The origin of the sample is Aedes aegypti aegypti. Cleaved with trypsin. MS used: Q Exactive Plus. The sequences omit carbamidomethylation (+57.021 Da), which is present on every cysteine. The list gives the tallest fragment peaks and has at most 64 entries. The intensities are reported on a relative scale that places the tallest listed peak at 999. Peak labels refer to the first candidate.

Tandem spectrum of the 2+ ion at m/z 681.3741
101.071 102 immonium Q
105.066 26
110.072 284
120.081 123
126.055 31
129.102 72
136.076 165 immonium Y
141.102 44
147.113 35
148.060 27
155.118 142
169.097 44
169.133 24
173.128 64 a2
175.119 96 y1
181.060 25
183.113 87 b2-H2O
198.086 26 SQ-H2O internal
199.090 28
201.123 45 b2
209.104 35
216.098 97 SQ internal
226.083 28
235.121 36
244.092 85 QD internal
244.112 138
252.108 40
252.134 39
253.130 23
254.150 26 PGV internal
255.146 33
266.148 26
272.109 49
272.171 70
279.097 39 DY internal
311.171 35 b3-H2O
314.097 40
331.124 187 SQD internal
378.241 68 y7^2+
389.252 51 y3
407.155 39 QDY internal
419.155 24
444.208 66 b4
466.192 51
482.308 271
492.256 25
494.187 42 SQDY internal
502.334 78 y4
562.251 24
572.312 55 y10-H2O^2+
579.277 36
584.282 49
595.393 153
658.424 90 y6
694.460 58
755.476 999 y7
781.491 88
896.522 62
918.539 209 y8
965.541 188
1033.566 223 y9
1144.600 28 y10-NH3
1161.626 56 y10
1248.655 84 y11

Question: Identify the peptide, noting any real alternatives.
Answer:
- ISQDYPGVITLR (very high)

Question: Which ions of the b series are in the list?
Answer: b2 and b4.

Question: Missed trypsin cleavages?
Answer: Zero.

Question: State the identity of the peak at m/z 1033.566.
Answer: m/z 1033.566 is due to y9, that is, the last 9 residues (DYPGVITLR), charge 1+.